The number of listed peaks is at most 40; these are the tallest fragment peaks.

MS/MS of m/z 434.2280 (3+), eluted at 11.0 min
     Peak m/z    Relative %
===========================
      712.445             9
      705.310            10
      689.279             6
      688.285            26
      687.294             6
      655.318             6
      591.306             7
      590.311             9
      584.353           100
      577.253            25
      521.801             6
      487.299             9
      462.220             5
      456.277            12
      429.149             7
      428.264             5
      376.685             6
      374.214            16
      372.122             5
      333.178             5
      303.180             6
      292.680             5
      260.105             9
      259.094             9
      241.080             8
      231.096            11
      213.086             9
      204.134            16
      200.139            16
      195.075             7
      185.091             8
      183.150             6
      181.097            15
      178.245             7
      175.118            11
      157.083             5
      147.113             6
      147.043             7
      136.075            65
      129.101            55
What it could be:
1. EEMGAAKPLAGAR | confident, 99%
Calculated monoisotopic mass: 1299.6605 Da
Explained intensity: 40%
Protein: Uncharacterized protein (I4F81_007219, A0ACC3C397)
Neutral mass: 1299.662 Da
Explained peaks: 175.118 -> y1, 303.180 -> y3, 374.214 -> y4, 487.299 -> y5, 584.353 -> y6, 292.680 -> y6²⁺, 712.445 -> y7, 456.277 -> y10²⁺, 521.801 -> y11²⁺, 259.094 -> b2, 241.080 -> b2-H2O, 372.122 -> b3-H2O, 429.149 -> b4-H2O, 231.096 -> a2, 260.105 -> MGA internal

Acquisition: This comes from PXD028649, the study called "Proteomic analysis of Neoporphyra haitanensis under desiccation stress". Taxonomy: Pyropia haitanensis. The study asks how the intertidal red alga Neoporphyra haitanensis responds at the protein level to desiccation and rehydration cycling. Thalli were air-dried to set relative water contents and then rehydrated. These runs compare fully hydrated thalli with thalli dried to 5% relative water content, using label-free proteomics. Sample details: material: thalli; treatment: desiccation to 5% relative water content. The digestion used trypsin. The instrument in this experiment was Orbitrap Fusion Lumos; ions were fragmented by HCD.